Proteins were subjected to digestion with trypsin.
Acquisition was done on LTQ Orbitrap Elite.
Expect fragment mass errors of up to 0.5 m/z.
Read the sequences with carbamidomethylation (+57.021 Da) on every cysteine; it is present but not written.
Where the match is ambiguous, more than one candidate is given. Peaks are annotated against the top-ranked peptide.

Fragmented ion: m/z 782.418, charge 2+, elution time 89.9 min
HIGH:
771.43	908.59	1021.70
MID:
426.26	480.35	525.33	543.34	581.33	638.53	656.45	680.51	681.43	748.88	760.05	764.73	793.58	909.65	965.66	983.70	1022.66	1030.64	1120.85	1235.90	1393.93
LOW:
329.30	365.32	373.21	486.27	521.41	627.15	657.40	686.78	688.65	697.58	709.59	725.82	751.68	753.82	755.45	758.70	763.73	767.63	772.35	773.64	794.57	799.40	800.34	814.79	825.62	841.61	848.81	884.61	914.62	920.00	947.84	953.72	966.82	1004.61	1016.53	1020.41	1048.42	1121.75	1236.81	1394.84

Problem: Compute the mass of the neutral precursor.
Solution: Taking the proton mass 1.00728 off the m/z and then multiplying by 2 gives 1562.821 Da.

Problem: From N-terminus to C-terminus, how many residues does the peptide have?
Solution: A total of 15 residues.

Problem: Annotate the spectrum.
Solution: b4 329.30, y3 365.32, b5-18 426.26, y4 480.35, b6-18 525.33, b6 543.34, y5 581.33, b7-18 638.53, b7 656.45, b7 M+1 657.40, y6 680.51, y6 M+1 681.43, y13-18^2 688.65, y13^2 697.58, b8 771.43, b8 M+1 772.35, parent-18^2 773.64, y7 793.58, y7 M+1 794.57, b9 884.61, y8 908.59, y8 M+1 909.65, b10-18 965.66, b10-18 M+1 966.82, b10 983.70, y9-17 1004.61, y9 1021.70, y9 M+1 1022.66, y10 1120.85, y10 M+1 1121.75, y11 1235.90, y11 M+1 1236.81, y13 1393.93, y13 M+1 1394.84

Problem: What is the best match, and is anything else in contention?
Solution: GIGTDVIDLVTDAFK, almost certain

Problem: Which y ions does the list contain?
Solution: y3, y4, y5, y6, y7, y8, y9, y10, y11 and y13.

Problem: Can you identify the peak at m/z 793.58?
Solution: At m/z 793.58 the ion is y7, which denotes the last 7 residues (LVTDAFK), charge 1+.

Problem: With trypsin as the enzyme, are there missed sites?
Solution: No site was missed.